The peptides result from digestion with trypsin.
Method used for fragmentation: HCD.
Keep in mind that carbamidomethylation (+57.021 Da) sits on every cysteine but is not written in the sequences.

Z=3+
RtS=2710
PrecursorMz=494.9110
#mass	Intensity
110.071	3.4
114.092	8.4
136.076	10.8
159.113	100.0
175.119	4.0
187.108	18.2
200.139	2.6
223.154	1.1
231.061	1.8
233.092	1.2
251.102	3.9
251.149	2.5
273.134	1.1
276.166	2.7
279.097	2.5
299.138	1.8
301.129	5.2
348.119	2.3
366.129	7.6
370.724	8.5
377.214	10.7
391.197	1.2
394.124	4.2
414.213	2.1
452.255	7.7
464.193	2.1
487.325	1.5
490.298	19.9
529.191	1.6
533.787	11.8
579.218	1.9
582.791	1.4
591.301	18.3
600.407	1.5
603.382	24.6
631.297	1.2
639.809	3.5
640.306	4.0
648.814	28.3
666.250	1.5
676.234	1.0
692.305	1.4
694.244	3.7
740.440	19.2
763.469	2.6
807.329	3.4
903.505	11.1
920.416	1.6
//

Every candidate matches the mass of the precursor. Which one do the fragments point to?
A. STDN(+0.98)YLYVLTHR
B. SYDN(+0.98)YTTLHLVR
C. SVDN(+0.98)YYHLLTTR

Candidate C, SVDN(+0.98)YYHLLTTR. Count of matched b and y ions: 1 for A, 3 for B and 13 for C.

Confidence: 0.99
Labelled peaks: 175.119 = y1, 276.166 = y2, 377.214 = y3, 490.298 = y4, 603.382 = y5, 740.440 = y6, 370.724 = y6²⁺, 903.505 = y7, 452.255 = y7²⁺, 533.787 = y8²⁺, 591.301 = y9²⁺, 648.814 = y10²⁺, 187.108 = b2, 582.791 = y9-NH3²⁺, 639.809 = y10-H2O²⁺, 640.306 = y10-NH3²⁺, 159.113 = a2, 223.154 = int(HL-CO), 231.061 = int(DN(+0.98)), 251.102 = int(N(+0.98)Y-CO), 251.149 = int(HL), 273.134 = int(YH-CO), 279.097 = int(N(+0.98)Y), 301.129 = int(YH), 394.124 = int(DN(+0.98)Y), 414.213 = int(YHL), 464.193 = int(YYH), 579.218 = int(N(+0.98)YYH), 110.071 = imm H, 136.076 = imm Y